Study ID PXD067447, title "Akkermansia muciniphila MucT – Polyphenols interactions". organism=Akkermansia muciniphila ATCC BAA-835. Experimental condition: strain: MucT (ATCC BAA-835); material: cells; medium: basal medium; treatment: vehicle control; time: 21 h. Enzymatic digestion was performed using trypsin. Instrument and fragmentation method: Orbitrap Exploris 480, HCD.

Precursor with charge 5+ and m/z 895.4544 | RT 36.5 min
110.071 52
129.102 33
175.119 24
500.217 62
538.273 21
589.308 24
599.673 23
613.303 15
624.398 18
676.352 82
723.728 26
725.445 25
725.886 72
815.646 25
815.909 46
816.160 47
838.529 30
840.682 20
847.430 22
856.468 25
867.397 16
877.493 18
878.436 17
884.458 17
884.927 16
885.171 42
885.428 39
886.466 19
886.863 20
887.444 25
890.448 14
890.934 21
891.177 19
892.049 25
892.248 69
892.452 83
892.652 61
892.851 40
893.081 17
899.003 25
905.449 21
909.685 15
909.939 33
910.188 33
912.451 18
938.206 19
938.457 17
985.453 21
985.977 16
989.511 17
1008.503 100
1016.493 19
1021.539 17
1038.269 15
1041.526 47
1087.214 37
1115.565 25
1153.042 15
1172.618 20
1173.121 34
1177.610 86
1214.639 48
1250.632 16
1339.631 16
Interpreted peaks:
175.119,y(1) +R
624.398,y(5)
725.445,y(6) +T
838.529,y(7) +L
899.003,y(15)^2
599.673,y(15)^3
723.728,y(18)^3 +KED
884.458,y(22)^3
1008.503,y(26)^3
1041.526,y(27)^3 +V
1087.214,y(28)^3 +H
856.468,b(8)
1016.493,b(10) +CG
1115.565,b(11) +V
1214.639,b(12) +V
676.352,b(13)^2 +H
725.886,b(14)^2 +V
847.430,b(17)^2 +GAD
1153.042,b(22)^2
893.081,b(25)^3 +KED
892.049,precursor-NH3^5
110.071,imm. H
892.248,precursor-NH3^5 M+1
892.452,precursor-NH3^5 M+2
892.652,precursor-NH3^5 M+3
Shortlist:
1. LGRPVFADCGVVHVGADEFYGDKEDYRHFANAVLTHALKR (90%)
Formula: C201H302N58O57S
Precursor mass error: +2.7 ppm
Intensity explained: 49%
Backbone bonds with an ion: 14 of 39
Protein match: Beta-hexosaminidase Amuc_2136 (Amuc_2136, B2UPR7)
Protein positions: 396-435
Neutral mass: 4472.236 Da